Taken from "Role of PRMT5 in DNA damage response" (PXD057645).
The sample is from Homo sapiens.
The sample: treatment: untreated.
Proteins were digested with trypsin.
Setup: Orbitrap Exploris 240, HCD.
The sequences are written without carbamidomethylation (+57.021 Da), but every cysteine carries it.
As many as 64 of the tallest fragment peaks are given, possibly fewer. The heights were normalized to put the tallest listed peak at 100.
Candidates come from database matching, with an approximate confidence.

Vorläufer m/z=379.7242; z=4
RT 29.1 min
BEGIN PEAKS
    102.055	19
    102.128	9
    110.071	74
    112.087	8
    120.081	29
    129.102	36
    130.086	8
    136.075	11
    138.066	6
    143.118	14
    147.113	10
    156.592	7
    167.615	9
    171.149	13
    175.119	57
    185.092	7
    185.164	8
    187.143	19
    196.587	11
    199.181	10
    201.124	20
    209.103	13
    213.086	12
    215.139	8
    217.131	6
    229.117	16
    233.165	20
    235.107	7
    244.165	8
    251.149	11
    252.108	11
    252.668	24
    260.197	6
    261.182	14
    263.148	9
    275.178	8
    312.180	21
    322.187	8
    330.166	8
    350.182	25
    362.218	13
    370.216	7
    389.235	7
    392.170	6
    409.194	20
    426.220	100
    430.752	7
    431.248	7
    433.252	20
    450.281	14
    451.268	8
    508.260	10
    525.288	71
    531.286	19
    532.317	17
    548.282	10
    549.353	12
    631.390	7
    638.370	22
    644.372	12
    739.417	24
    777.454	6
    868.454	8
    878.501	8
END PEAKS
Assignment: KLHAVVETLVNHR
Estimated confidence: 0.99
Mods: none
Monoisotopic mass: 1514.8681 Da
Precursor error: -0.3 ppm
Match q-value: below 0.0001
Observed mass: 1514.868 Da
Residues whose order the peaks leave open: K1-A4
Ion assignments: 102.06 (Imm-E); 110.07 (Imm-H); 112.09 (Imm-R-NH3); 156.59 (y2 2+); 175.12 (y1); 187.14 (int(TL-CO)); 201.12 (int(VE-CO)); 209.10 (int(HA)); 215.14 (int(TL)); 217.13 (b4-NH3 2+); 229.12 (int(VE)); 251.15 (int(LH)); 252.11 (int(NH)); 263.15 (y4 2+); 275.18 (b5 2+); 312.18 (y2); 322.19 (int(LHA)); 330.17 (int(VET)); 362.22 (b3-NH3); 370.22 (y6 2+); 389.24 (b7 2+); 409.19 (y3-NH3); 426.22 (y3); 430.75 (b8-H2O 2+); 431.25 (b8-NH3 2+); 433.25 (b4-NH3); 450.28 (b4); 508.26 (y4-NH3); 525.29 (y4); 532.32 (b5-NH3); 549.35 (b5); 631.39 (b6-NH3); 638.37 (y5); 739.42 (y6); 777.45 (b7); 868.45 (y7); 878.50 (b8)